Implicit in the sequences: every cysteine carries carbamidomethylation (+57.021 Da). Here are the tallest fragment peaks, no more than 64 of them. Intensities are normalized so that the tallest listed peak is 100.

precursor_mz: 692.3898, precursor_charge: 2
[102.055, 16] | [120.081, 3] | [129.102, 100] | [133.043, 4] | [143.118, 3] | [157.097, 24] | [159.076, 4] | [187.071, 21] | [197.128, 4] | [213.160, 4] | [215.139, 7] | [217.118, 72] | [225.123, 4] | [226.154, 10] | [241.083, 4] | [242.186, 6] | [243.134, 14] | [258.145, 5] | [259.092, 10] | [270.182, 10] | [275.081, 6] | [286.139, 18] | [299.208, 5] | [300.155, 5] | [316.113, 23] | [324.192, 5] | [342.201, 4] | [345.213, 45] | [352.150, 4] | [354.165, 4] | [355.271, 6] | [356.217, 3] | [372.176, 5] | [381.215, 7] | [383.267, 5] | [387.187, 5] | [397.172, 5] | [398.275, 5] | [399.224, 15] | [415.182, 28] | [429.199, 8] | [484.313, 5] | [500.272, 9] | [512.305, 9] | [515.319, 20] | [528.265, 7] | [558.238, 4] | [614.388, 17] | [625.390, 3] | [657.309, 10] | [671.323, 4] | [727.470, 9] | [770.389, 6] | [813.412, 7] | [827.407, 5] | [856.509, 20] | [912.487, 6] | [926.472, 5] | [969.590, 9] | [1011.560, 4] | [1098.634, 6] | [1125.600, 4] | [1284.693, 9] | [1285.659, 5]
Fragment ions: 217.118 (y2); 345.213 (y3); 515.319 (y5); 614.388 (y6); 727.470 (y7); 856.509 (y8); 969.590 (y9); 1098.634 (y10); 1284.693 (y12); 157.097 (b2); 286.139 (b3); 415.182 (b4); 528.265 (b5); 657.309 (b6); 770.389 (b7); 926.472 (b9); 102.055 (y1-H2O); 397.172 (b4-H2O); 129.102 (a2); 258.145 (a3); 387.187 (a4); 500.272 (a5); 159.076 (int. GE-CO); 187.071 (int. GE); 213.160 (int. IV); 215.139 (int. EI-CO); 225.123 (int. EI-H2O); 226.154 (int. KP); 241.083 (int. EE-H2O); 242.186 (int. IK); 243.134 (int. EI); 259.092 (int. EE); 270.182 (int. IVG); 299.208 (int. GIK); 316.113 (int. GEE); 324.192 (int. EIV-H2O); 342.201 (int. EIV); 354.165 (int. EEI-H2O); 356.217 (int. IEI); 372.176 (int. EEI); 383.267 (int. IVGI); 398.275 (int. VGIK); 399.224 (int. EIVG); 429.199 (int. GEEI)
Candidate: VGEEIEIVGIKPT
How sure: firm, 99%
Alternatives: none close
Elemental formula: C62H106N14O21
Share of listed intensity explained: 86%
Cleavages seen: 11 of 12
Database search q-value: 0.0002
Precursor neutral mass: 1382.765 Da

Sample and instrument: Protease for the digest: trypsin. Precursors were fragmented using HCD; instrument: Q Exactive HF.